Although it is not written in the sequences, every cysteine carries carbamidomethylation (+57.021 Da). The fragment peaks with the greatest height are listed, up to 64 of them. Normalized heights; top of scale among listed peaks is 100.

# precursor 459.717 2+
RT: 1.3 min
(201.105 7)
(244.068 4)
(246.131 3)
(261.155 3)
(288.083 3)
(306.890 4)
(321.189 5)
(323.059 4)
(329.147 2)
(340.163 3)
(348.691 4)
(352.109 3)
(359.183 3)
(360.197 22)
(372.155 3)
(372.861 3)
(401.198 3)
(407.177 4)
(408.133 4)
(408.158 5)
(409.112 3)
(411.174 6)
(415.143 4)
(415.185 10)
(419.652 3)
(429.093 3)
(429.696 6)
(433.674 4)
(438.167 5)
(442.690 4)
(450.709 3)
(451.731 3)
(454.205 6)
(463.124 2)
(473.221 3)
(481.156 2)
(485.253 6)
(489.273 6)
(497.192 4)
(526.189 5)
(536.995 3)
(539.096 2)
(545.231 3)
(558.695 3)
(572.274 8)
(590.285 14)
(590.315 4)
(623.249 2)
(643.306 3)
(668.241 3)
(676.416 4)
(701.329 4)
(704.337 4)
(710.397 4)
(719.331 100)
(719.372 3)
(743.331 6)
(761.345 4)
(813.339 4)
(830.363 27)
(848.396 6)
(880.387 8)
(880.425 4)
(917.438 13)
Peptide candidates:
#1 AQEETNAR, strong
Modifications: none
Backbone bonds with an ion: 3 of 7
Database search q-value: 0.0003
Protein's organism: Caulobacter vibrioides
Order not fixed by the main ion series: A1-Q2, E4-T5, N6-R8
Ion assignments: 329.147 b3, 360.197 y3, 450.709 precursor-H2O^2+, 572.274 y5-H2O, 590.285 y5, 701.329 y6-H2O, 719.331 y6, 830.363 y7-NH3

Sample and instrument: The biological source of the sample is Caulobacter vibrioides NA1000. Enzyme used for proteolysis: trypsin. Data were collected on timsTOF Pro.